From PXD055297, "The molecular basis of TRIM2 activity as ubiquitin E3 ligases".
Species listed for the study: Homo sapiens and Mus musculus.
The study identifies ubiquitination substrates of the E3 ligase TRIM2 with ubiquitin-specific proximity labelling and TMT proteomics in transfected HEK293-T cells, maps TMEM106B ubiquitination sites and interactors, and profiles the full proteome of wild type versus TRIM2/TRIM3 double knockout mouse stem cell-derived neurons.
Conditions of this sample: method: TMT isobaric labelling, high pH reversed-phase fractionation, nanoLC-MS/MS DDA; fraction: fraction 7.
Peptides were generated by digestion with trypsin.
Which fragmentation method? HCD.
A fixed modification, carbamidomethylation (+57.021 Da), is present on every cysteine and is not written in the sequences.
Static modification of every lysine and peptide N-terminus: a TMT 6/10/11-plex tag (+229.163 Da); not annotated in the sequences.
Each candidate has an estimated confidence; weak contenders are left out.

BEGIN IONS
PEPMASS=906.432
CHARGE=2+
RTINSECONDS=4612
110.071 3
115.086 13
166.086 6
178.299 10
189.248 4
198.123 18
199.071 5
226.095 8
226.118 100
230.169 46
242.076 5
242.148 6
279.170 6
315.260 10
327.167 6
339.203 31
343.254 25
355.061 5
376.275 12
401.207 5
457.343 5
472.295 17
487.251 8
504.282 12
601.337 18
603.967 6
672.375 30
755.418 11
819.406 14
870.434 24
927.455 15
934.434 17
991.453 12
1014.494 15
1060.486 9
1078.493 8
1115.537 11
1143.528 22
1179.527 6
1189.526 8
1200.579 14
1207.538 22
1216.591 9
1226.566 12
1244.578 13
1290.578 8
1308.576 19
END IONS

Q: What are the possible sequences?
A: IEEAM(+15.99)DGSETPQLF
Est. probability: 99%

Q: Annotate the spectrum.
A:
166.086: y1
279.170: y2
504.282: y4
343.254: b1
472.295: b2
601.337: b3
672.375: b4
819.406: b5
934.434: b6
991.453: b7
1078.493: b8
1207.538: b9
1308.576: b10
487.251: y4-NH3
870.434: b6-CH4SO
927.455: b7-CH4SO
1014.494: b8-CH4SO
1060.486: b8-H2O
1143.528: b9-CH4SO
1189.526: b9-H2O
1244.578: b10-CH4SO
1290.578: b10-H2O
315.260: a1
327.167: internal TPQ
339.203: internal PQL
230.169: tag ion

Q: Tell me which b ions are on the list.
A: b1, b2, b3, b4, b5, b6, b7, b8, b9 and b10.

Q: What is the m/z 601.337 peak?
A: At m/z 601.337 the ion is b3, which denotes the first 3 residues (IEE), charge 1+.

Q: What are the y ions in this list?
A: y1, y2 and y4.

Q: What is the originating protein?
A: Splicing factor 3B subunit 2 (SF3B2, Q13435, Homo sapiens), residues 771 to 784 (shared; other genes: 1).